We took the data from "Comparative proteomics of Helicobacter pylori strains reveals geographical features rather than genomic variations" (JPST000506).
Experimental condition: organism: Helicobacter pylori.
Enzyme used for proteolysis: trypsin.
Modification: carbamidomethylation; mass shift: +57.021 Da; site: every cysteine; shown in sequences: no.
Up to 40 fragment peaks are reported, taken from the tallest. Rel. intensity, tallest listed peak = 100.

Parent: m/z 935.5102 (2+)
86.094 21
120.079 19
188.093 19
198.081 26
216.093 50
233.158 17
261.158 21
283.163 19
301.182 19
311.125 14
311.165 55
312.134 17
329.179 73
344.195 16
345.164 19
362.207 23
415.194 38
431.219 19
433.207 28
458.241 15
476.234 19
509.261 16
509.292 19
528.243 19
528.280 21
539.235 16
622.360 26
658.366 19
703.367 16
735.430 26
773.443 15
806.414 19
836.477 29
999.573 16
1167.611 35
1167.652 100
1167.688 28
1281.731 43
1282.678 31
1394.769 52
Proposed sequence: NTIFLNPAYTILFQSK - 0.90
Mods: none; Mass error: +1.2 ppm; Intensity explained: 49%; Bonds covered: 7 of 15; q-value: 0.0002; Stretches of unproven order: N1-I3, L5-N6, P7-Y9, L12-F13, Q14-K16
Peak assignments: 86.094 -> immonium L/I; 120.079 -> immonium F; 261.158 -> internal IF; 301.182 -> a3; 311.165 -> b3-H2O; 329.179 -> b3; 344.195 -> y3-H2O; 362.207 -> y3; 433.207 -> internal PAYT; 458.241 -> b4-H2O; 622.360 -> y5; 703.367 -> b6; 735.430 -> y6; 836.477 -> y7; 1167.652 -> y10; 1394.769 -> y12